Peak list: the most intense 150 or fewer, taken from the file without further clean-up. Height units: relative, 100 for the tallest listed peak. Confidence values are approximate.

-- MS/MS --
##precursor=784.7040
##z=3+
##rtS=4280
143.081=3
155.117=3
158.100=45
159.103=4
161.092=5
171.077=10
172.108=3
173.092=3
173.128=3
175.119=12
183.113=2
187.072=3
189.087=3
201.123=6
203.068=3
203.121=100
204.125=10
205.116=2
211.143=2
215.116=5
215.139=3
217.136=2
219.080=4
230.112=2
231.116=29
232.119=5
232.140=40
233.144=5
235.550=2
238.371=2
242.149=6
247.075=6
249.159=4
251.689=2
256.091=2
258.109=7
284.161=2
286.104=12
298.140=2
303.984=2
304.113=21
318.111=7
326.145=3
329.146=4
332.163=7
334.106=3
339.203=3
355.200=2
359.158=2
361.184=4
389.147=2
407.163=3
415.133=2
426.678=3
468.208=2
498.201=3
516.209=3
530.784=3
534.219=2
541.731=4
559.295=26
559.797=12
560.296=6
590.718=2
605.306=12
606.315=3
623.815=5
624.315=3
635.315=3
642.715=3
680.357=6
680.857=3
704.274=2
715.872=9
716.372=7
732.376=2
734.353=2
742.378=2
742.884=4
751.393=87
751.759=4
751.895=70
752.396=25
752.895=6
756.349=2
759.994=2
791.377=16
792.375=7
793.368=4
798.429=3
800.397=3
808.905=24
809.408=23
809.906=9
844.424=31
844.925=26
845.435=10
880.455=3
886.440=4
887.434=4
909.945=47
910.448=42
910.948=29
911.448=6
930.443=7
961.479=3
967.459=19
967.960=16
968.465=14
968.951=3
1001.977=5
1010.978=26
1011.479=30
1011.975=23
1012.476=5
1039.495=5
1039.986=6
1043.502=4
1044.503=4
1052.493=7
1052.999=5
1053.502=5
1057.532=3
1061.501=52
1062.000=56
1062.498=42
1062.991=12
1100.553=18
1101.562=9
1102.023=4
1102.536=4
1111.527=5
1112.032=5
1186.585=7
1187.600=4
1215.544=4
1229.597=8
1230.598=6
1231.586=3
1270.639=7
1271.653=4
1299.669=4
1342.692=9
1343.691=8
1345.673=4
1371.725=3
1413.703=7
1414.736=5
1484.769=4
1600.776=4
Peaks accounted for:
mz,ion
175.119,y1 +R
232.140,y2 +G
361.184,y3 +E
605.306,y5 +MI
734.353,y6 +E
791.377,y7 +G
530.784,y9^2+ +LR
559.295,y10^2+ +G
623.815,y11^2+ +E
680.357,y12^2+ +L
715.872,y13^2+ +A
751.393,y14^2+ +A
808.905,y15^2+ +D
844.424,y16^2+ +A
909.945,y17^2+ +M
967.459,y18^2+ +D
1010.978,y19^2+ +S
1061.501,y20^2+ +T
231.116,b2 +MV
332.163,b3 +T
534.219,b5 +SD
215.116,y2-17
930.443,y8-17
1100.553,y10-17
1229.597,y11-17
1342.692,y12-17
1413.703,y13-17
1484.769,y14-17
742.378,y14-18^2+
742.884,y14-17^2+
800.397,y15-17^2+
1001.977,y19-18^2+
1102.023,y21-18^2+
516.209,b5-18
203.121,a2
143.081,internal-AA
161.092,internal-TS-28
171.077,internal-TS-18
173.128,internal-VT-28
183.113,internal-VT-18
187.072,internal-AD
189.087,internal-TS
201.123,internal-VT
203.068,internal-SD
219.080,internal-DM-28
247.075,internal-DM
258.109,internal-ADA
286.104,internal-TSD-18
304.113,internal-TSD
318.111,internal-DMA
329.146,internal-ADAA
334.106,internal-SDM
389.147,internal-MADA
204.125,a2 iso1
232.119,b2 iso1
233.144,y2 iso1
559.797,y10^2+ iso1
560.296,y10^2+ iso2
606.315,y5 iso1
624.315,y11^2+ iso1
680.857,y12^2+ iso1
716.372,y13^2+ iso1
751.895,y14^2+ iso1
752.396,y14^2+ iso2
752.895,y14^2+ iso3
792.375,y7 iso1
809.408,y15^2+ iso1
809.906,y15^2+ iso2
844.925,y16^2+ iso1
910.448,y17^2+ iso1
910.948,y17^2+ iso2
911.448,y17^2+ iso3
967.960,y18^2+ iso1
968.465,y18^2+ iso2
1011.479,y19^2+ iso1
1011.975,y19^2+ iso2
1012.476,y19^2+ iso3
1062.000,y20^2+ iso1
1062.498,y20^2+ iso2
1062.991,y20^2+ iso3
1101.562,y10-17 iso1
1230.598,y11-17 iso1
1343.691,y12-17 iso1
Interpretation: MVTSDMADAALEGLRGEMIEGR, very high
Modified residues: none; Molecular formula: C95H162N28O35S3; Theoretical neutral mass: 2351.0920 Da; Intensity explained: 82%; Bonds covered: 18 of 21; Precursor neutral mass: 2351.090 Da; Residues whose order the peaks leave open: M1-V2, L14-R15, M18-I19

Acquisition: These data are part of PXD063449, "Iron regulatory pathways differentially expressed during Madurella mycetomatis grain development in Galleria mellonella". Sample origin: Madurella mycetomatis. Mycelia grown 7 days in iron-deplete medium, ground in liquid nitrogen, SDS lysis, FASP tryptic digest; 250 ng peptides on Dionex RSLCnano with Q Exactive, 2 h 13 min gradient, Top15 DDA; Proteome Discoverer search. Conditions of this sample: strain: MM55; material: mycelia; treatment: iron limitation; time: 7 days; medium: iron-deplete yeast nitrogen base with glucose and glutamine, pH 6.5; extract: SDS lysate, FASP tryptic digest. Proteolysis was carried out with trypsin. MS2 spectra: HCD, acquired on Q Exactive.